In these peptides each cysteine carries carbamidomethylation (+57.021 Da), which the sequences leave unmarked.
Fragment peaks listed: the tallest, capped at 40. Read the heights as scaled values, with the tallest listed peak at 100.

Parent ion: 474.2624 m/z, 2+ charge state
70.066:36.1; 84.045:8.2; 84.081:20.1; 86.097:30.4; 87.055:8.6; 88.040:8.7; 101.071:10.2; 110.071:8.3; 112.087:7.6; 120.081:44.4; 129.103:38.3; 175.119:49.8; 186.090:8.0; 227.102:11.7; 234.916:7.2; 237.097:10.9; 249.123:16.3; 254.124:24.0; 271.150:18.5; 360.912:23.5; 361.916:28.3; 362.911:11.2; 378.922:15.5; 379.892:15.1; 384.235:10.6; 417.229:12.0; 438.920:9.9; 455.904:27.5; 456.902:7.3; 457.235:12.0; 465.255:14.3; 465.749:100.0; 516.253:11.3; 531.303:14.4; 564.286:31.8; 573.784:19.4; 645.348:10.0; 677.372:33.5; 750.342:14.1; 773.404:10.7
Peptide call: NRLFNQR, almost certain, 99%
PTMs: none
Formula: C40H66N16O11
Theoretical neutral mass: 946.5097 Da
Precursor error: +0.6 ppm
Matched intensity: 53%
Bond coverage: 5 of 6
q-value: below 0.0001
Protein match: DNA-directed RNA polymerase subunit beta (rpoB, A0ABM5M3Q1)
Residues: 283-289
Neutral mass: 946.510 Da
Residues the ladder does not order: N1-R2
Fragment matches:
m/z 84.045: Q-NH3 immonium
m/z 86.097: L/I immonium
m/z 87.055: a1
m/z 101.071: Q immonium
m/z 112.087: R-NH3 immonium
m/z 120.081: F immonium
m/z 175.119: y1
m/z 254.124: b2-NH3
m/z 271.150: b2
m/z 384.235: b3
m/z 465.255: prec-H2O++
m/z 465.749: prec-NH3++
m/z 531.303: b4
m/z 564.286: y4
m/z 645.348: b5
m/z 677.372: y5
m/z 773.404: b6

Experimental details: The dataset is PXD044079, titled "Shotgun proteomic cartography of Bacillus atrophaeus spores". This sample is of Bacillus atrophaeus ATCC 9372 origin. Experimental condition: strain: ATCC 9372; material: spores; extract: SDS-PAGE single band, trypsin digest. The protease here was trypsin. Mass spectrometer: Q Exactive HF.